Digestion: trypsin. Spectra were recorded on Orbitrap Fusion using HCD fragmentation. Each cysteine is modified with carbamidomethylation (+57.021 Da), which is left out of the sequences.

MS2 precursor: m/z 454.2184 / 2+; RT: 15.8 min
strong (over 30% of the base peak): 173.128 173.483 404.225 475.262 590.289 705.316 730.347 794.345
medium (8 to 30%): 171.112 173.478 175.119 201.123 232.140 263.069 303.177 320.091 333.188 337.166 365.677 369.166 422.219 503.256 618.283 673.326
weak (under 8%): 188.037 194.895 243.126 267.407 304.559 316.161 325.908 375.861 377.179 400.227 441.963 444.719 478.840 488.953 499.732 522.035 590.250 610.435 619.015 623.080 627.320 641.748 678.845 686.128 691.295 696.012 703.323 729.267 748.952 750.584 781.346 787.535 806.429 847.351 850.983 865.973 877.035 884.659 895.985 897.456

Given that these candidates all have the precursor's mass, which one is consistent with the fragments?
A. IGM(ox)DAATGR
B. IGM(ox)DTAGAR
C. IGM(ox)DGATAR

The answer is A.

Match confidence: confident
Peak labels: 171.112 is b2; 175.119 is y1; 232.140 is y2; 316.161 is y3-NH3; 320.091 is internal GM(ox)D; 333.188 is y3; 337.166 is y7-CH4SO 2+; 369.166 is y7 2+; 404.225 is y4; 422.219 is prec-CH4SO 2+; 475.262 is y5; 590.289 is y6; 673.326 is y7-CH4SO; 730.347 is y8-CH4SO; 794.345 is y8